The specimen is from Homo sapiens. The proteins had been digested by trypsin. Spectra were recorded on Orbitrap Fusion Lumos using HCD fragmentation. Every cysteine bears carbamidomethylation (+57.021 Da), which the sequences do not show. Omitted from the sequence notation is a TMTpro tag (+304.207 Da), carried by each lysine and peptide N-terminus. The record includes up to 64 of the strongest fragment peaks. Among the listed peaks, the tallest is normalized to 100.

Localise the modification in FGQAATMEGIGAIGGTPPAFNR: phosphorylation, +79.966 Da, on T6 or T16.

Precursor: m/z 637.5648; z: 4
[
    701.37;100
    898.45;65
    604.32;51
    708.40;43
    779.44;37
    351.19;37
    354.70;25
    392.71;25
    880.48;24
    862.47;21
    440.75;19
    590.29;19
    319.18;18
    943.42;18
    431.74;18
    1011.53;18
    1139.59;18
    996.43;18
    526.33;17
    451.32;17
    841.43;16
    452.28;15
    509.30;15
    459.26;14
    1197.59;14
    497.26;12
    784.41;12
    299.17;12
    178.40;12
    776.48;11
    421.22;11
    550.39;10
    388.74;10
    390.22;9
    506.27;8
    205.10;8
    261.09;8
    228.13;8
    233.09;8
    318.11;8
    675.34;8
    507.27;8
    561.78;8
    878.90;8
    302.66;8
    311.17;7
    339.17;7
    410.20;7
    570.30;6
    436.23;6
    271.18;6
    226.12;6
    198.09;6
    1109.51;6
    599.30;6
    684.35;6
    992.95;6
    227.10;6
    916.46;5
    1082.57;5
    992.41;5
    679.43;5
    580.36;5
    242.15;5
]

So it is T16: FGQAATMEGIGAIGGT[Phospho]PPAFNR. Judged by b6 at 880.48, y9 at 996.43 and b9 at 1197.59, the fit is to T16 and not to T6.

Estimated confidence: 0.99
Explained peaks:
mz,ion
205.10,TM-CO internal
228.13,GIG internal
233.09,TM internal
242.15,IGA internal
261.09,ME internal
299.17,GIGA internal
302.66,y5^2
318.11,MEG internal
351.19,y6^2
392.71,y7-H3PO4^2
421.22,y8-H3PO4^2
436.23,y3
452.28,b1
506.27,y10-H3PO4^2
507.27,y4
509.30,b2
570.30,y12-H3PO4^2
604.32,y5
684.35,y6-NH3
701.37,y6
708.40,b4
779.44,b5
784.41,y7-H3PO4
841.43,y8-H3PO4
862.47,b6-H2O
880.48,b6
898.45,y9-H3PO4
996.43,y9
1011.53,b7
1082.57,y11-H3PO4
1109.51,y10
1139.59,y12-H3PO4
1197.59,b9